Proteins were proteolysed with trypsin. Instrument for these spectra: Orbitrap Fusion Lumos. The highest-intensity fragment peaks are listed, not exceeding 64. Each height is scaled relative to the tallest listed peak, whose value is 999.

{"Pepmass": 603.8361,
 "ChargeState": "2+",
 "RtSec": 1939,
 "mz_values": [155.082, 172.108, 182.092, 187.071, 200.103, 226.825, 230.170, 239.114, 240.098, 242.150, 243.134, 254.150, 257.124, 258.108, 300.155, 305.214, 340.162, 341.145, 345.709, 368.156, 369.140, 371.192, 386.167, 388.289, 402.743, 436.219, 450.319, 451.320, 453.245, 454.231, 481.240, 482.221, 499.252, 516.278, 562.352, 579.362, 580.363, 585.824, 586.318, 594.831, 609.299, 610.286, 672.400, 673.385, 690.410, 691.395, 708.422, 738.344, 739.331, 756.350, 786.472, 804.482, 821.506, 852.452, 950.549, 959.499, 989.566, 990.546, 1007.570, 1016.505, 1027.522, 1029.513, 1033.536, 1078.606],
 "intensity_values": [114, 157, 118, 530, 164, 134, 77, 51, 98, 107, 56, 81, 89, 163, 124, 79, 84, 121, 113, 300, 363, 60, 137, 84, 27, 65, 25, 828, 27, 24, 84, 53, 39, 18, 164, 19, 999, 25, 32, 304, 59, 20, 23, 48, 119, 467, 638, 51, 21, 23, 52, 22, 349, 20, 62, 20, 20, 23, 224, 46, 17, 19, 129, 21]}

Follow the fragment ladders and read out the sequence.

For the precursor at m/z 603.8361 in charge state 2+, the neutral mass is 1205.658 Da.

With water plus a proton (19.018) as the starting point, the y ladder from the C-terminus reads:
y1 451.320: +432.302 = K(+304.21)
y2 580.363: +129.043 = E
y3 708.422: +128.059 = Q
y4 821.506: +113.084 = L/I
y5 950.549: +129.043 = E
y6 1007.570: +57.021 = G
y7 1078.606: +71.036 = A
Difference between MH+ and the last y ion: 128.06 = Q

The b ladder begins at 1.007 (a proton) and is read from the N-terminus:
b2 200.103: +199.096 = perhaps A + Q (order unknown)
b3 257.124: +57.021 = G
b4 386.167: +129.043 = E
b5 499.252: +113.085 = L/I
b7 756.350: +257.098 = perhaps A + W, or E + Q (order unknown)
Spacing between the final b ion and MH+ minus water: 432.30 = K(+304.21)

QAGELQEK[+304.2071] is the matched peptide, and its calculated mass is 1205.658 Da. The masses do not tell L from I, so that choice is not read from the ladders.

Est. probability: 0.99
Interpreted peaks:
y1: 451.32
y2: 580.36
y3: 708.42
y4: 821.51
y5: 950.55
y6: 1007.57
y7: 1078.61
b2: 200.10
b3: 257.12
b4: 386.17
b5: 499.25
b7: 756.35
y2-H2O: 562.35
y3-H2O: 690.41
y3-NH3: 691.40
y4-NH3: 804.48
y4-NH3++: 402.74
y6-H2O: 989.57
y6-NH3: 990.55
b2-H2O: 182.09
b3-H2O: 239.11
b3-NH3: 240.10
b4-H2O: 368.16
b4-NH3: 369.14
b5-H2O: 481.24
b5-NH3: 482.22
b6-H2O: 609.30
b6-NH3: 610.29
b7-H2O: 738.34
b7-NH3: 739.33
a2: 172.11
parent-H2O++: 594.83
int. GE: 187.07
int. LQ: 242.15
int. EL: 243.13
int. QE: 258.11
int. GEL: 300.16
int. ELQ: 371.19
cleaved tag: 305.21